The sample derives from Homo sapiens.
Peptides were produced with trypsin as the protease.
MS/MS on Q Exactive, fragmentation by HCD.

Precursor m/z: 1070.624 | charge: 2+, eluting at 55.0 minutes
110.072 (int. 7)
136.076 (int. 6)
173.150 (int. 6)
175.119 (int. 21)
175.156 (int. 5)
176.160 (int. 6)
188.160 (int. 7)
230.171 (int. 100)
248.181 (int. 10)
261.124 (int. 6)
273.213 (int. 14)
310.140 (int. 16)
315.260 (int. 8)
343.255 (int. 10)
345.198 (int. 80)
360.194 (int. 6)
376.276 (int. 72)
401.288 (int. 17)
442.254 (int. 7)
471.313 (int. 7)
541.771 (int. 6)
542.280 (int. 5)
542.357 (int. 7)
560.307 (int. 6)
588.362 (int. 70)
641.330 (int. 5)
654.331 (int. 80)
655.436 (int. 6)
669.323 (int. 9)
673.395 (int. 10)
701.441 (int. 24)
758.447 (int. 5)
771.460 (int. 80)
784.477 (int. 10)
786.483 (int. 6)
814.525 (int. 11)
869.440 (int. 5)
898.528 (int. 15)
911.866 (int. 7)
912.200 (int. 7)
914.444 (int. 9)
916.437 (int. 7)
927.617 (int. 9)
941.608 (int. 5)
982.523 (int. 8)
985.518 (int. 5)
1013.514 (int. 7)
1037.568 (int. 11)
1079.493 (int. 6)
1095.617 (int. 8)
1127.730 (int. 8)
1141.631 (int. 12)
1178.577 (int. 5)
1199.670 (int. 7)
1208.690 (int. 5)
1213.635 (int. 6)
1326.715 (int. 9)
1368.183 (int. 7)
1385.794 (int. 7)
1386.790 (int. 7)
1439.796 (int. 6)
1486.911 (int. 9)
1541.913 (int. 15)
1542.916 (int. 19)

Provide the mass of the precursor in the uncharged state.
2139.233 Da = 2 × (m/z − 1.00728).

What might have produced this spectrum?
(+229.16)-DPPDPYVSLLLLPDK(+229.16)
Match confidence: 99%
Next best: nothing close

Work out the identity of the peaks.
imm(Y) 136.076, tag ion 230.171, internal PY 261.124, internal PPD 310.140, b1 345.198, internal PYV 360.194, y1 376.276, b2 442.254, internal PYVSL 560.307, y3 588.362, b4 654.331, internal PPDPYV 669.323, internal PYVSLL 673.395, y4 701.441, y5 814.525, y14++ 898.528, b6 914.444, y6 927.617, a7 985.518, b7 1013.514, y8 1127.730, b9 1213.635, b10 1326.715, b11 1439.796, y11 1486.911

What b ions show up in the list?
b1, b2, b4, b6, b7, b9, b10 and b11.

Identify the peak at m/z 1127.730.
At m/z 1127.730: y8, corresponding to the last 8 residues (SLLLLPDK), charge 1+.